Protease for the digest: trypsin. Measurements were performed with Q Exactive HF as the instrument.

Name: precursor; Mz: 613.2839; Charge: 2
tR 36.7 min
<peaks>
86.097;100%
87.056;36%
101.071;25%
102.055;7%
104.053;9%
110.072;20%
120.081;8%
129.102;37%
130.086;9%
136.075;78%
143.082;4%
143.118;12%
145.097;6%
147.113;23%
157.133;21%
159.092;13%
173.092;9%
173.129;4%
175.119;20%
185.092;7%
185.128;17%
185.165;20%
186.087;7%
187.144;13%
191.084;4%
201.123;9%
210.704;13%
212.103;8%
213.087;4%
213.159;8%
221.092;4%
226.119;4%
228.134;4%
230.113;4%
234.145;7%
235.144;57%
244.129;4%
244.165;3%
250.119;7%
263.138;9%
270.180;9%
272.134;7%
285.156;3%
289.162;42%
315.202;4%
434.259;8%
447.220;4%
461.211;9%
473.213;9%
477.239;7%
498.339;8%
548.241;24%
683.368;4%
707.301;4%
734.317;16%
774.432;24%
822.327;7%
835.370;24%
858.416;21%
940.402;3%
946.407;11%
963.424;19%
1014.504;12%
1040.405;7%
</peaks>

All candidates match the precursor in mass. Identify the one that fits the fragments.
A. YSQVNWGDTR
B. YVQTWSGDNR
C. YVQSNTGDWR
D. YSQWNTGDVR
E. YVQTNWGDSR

Result: B, YVQTWSGDNR.

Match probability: 99%
Fragment ions:
mz,ion
87.056,imm N
101.071,imm Q
136.075,imm Y
159.092,imm W
175.119,y1+
235.144,a2+
263.138,b2+
272.134,y2-NH3+
289.162,y2+
461.211,y4+
473.213,y8-H2O++
548.241,y5+
734.317,y6+
835.370,y7+
946.407,y8-NH3+
963.424,y8+